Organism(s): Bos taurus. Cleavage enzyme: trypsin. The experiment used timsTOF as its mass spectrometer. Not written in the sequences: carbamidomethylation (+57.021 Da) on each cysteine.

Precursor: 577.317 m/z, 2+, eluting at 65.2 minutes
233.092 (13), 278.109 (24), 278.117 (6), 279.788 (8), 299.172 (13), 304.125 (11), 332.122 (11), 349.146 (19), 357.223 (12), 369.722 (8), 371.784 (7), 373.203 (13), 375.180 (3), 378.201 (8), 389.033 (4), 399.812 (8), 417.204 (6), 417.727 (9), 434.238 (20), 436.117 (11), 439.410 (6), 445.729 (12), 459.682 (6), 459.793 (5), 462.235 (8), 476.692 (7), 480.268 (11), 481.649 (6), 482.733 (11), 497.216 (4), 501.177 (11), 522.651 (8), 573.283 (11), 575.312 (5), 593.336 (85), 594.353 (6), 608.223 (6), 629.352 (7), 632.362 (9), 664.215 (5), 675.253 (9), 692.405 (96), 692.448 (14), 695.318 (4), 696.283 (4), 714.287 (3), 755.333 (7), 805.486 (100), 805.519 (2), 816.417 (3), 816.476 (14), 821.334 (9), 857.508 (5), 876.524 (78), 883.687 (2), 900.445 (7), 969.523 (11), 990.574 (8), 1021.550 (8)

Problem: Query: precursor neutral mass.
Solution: 1152.619 Da = 2 × (m/z − 1.00728).

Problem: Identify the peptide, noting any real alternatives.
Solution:
1) YNALVISAFR	99%

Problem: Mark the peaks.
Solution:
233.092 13 unassigned
278.109 24 unassigned
278.117 6 b2
279.788 8 unassigned
299.172 13 int NAL
304.125 11 unassigned
332.122 11 b3-NH3
349.146 19 b3
357.223 12 unassigned
369.722 8 unassigned
371.784 7 unassigned
373.203 13 unassigned
375.180 3 unassigned
378.201 8 unassigned
389.033 4 unassigned
399.812 8 unassigned
417.204 6 unassigned
417.727 9 unassigned
434.238 20 a4
436.117 11 unassigned
439.410 6 unassigned
445.729 12 unassigned
459.682 6 unassigned
459.793 5 unassigned
462.235 8 b4
476.692 7 unassigned
480.268 11 unassigned
481.649 6 unassigned
482.733 11 unassigned
497.216 4 unassigned
501.177 11 unassigned
522.651 8 unassigned
573.283 11 unassigned
575.312 5 unassigned
593.336 85 y5
594.353 6 unassigned
608.223 6 unassigned
629.352 7 unassigned
632.362 9 unassigned
664.215 5 unassigned
675.253 9 unassigned
692.405 96 y6
692.448 14 unassigned
695.318 4 unassigned
696.283 4 unassigned
714.287 3 unassigned
755.333 7 unassigned
805.486 100 y7
805.519 2 unassigned
816.417 3 unassigned
816.476 14 unassigned
821.334 9 unassigned
857.508 5 unassigned
876.524 78 y8
883.687 2 unassigned
900.445 7 unassigned
969.523 11 unassigned
990.574 8 y9
1021.550 8 unassigned

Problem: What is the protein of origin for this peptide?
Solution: Cullin-1 (LOC112446327, A0AAA9TP30), residues 368 to 377.

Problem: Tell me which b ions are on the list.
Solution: b2, b3 and b4.

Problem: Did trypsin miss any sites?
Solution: It has none.

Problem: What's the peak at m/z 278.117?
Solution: mz=278.117; ion=b2; description=the first 2 residues (YN), charge 1+